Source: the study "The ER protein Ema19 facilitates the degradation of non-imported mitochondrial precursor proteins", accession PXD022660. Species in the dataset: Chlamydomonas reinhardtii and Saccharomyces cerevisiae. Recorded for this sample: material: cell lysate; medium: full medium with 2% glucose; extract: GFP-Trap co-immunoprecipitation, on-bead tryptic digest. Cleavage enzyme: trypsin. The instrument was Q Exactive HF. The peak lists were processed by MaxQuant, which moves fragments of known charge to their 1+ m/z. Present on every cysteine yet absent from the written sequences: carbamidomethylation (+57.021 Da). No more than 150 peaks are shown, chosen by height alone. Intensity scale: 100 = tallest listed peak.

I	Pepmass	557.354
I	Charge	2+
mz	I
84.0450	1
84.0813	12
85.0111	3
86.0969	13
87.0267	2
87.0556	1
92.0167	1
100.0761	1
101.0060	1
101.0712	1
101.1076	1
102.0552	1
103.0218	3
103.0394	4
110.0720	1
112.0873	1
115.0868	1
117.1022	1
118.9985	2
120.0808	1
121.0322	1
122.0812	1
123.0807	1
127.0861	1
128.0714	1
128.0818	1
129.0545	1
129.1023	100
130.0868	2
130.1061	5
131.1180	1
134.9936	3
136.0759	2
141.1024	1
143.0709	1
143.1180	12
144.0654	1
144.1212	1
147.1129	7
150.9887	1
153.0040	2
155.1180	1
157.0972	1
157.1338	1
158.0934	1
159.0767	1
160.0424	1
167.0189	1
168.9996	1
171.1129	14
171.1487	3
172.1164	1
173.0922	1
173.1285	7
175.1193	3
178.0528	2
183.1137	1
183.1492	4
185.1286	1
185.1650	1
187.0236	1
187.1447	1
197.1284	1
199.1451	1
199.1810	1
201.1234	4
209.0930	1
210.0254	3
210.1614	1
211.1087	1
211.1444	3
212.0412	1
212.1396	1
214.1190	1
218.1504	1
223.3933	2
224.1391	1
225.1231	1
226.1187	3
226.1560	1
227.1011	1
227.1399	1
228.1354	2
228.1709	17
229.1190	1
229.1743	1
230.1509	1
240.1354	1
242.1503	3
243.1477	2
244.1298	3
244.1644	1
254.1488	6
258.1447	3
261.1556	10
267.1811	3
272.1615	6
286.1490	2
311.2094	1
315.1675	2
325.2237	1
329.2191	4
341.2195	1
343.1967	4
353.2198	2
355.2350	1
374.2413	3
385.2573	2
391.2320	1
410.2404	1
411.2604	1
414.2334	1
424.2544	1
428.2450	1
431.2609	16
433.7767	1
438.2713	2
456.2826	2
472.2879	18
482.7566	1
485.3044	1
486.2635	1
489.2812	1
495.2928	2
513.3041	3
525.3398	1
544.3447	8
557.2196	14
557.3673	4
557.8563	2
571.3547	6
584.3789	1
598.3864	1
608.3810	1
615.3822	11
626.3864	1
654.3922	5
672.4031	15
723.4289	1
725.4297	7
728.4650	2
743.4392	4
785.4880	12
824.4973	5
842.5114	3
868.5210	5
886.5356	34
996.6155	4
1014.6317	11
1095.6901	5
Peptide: VKTGIAIGLNK
P(correct): 99%
PTMs: none
Molecular formula: C50H92N14O14
Intensity explained: 55%
Cleavages seen: 10 of 10
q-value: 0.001
Order taken from the database: none
Interpreted peaks:
147.1129 → y1
261.1556 → y2
374.2413 → y3
431.2609 → y4
544.3447 → y5
615.3822 → y6
728.4650 → y7
785.4880 → y8
886.5356 → y9
1014.6317 → y10
228.1709 → b2
329.2191 → b3
129.1023 → y1-H2O
130.0868 → y1-NH3
244.1298 → y2-NH3
414.2334 → y4-NH3
868.5210 → y9-H2O
996.6155 → y10-H2O
210.1614 → b2-H2O
211.1444 → b2-NH3
311.2094 → b3-H2O
242.1503 → internal-GIA
254.1488 → internal-TGI-H2O
272.1615 → internal-TGI
343.1967 → internal-TGIA
355.2350 → internal-GIAI
84.0813 → immonium K-NH3
86.0969 → immonium L/I
87.0556 → immonium N
101.1076 → immonium K
130.1061 → y1-H2O 13C
229.1743 → b2 13C